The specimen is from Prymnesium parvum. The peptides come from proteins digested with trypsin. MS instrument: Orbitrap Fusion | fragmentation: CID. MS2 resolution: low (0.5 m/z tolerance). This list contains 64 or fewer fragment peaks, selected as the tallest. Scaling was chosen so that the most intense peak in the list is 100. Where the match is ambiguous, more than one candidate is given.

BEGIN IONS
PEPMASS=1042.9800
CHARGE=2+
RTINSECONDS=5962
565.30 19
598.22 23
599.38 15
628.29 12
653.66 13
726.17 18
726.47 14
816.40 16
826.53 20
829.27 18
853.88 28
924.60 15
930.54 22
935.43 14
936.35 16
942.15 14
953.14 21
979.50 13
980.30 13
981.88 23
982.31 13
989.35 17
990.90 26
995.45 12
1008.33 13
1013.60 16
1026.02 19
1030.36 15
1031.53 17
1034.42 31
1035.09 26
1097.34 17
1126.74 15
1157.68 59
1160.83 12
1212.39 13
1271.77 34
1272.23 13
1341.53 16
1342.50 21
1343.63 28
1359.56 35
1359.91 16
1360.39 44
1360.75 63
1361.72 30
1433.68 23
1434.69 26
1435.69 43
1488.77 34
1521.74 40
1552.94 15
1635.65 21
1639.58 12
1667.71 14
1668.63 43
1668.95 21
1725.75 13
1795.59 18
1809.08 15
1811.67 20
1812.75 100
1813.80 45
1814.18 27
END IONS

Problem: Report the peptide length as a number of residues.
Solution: 19 residues long.

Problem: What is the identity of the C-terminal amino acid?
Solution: That is serine (S).

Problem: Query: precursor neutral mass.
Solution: Applying (m/z − 1.00728) × 2 yields 2083.945 Da.

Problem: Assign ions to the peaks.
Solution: 565.30 (y6+), 1359.56 (y13+), 598.22 (b5+), 726.17 (b6+), 1433.68 (b12+), 1667.71 (b14+), 1811.67 (b16+), 1341.53 (y13-H2O+), 1342.50 (y13-NH3+), 1034.42 (parent-H2O++)

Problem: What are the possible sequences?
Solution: SEYAFKPGLNYYSFGSPAS, secure, 99%